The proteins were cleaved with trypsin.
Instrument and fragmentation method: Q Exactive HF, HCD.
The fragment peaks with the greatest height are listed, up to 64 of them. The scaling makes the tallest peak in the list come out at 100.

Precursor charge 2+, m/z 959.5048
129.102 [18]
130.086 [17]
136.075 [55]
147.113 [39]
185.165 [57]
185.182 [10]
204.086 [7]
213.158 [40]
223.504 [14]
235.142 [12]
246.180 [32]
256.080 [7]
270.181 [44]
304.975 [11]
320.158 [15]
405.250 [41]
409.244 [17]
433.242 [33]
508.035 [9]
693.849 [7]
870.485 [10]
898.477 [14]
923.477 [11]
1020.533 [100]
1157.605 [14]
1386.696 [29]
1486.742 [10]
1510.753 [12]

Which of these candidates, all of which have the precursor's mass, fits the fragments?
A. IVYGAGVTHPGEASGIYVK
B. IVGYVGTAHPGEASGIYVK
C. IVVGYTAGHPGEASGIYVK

It's B: IVGYVGTAHPGEASGIYVK. Match counts for b and y ions: 9 for A, 12 for B and 10 for C.

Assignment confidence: firm
Peak identities: y1-H2O = 129.102 | y1-NH3 = 130.086 | immonium Y = 136.075 | y1 = 147.113 | a2 = 185.165 | b2 = 213.158 | y2 = 246.180 | b3 = 270.181 | int VGY = 320.158 | a4 = 405.250 | y3 = 409.244 | b4 = 433.242 | y14 2+ = 693.849 | a9 = 870.485 | b9 = 898.477 | y9 = 923.477 | y10 = 1020.533 | y11 = 1157.605 | y14 = 1386.696